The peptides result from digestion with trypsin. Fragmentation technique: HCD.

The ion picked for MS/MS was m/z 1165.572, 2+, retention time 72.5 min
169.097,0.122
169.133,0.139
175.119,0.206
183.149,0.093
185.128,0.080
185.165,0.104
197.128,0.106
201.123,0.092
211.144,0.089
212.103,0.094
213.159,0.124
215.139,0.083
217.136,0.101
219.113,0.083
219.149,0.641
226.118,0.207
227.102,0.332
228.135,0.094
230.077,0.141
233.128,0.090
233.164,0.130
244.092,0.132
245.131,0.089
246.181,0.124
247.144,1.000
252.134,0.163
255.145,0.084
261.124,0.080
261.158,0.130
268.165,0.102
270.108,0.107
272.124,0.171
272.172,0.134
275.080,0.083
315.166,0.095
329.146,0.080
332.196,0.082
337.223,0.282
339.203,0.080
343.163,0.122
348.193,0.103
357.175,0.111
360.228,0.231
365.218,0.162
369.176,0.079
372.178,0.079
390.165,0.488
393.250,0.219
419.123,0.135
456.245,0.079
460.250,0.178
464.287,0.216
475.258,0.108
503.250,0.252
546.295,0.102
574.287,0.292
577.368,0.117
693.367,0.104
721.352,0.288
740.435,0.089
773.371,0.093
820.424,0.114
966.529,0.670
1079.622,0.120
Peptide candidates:
#1 VFIMDNC(+57.02)EELIPEYLAFVK | near certain, 99%
Calculated monoisotopic mass: 2329.1374 Da; Backbone bonds with an ion: 9 of 18; Measured neutral mass: 2329.129 Da; Order not shown by the fragments: V1-F2, M4-L10, P12-E13, V18-K19
Fragment ions: 219.15 = a2; 246.18 = y2; 247.14 = b2; 332.20 = internal LAF; 348.19 = internal YLA; 360.23 = b3; 372.18 = internal EEL; 390.17 = internal PEY; 393.25 = y3; 419.12 = internal C(+57.02)EE; 464.29 = y4; 503.25 = internal IPEY; 574.29 = internal PEYLA; 577.37 = y5; 721.35 = internal PEYLAF; 740.44 = y6; 966.53 = y8; 1079.62 = y9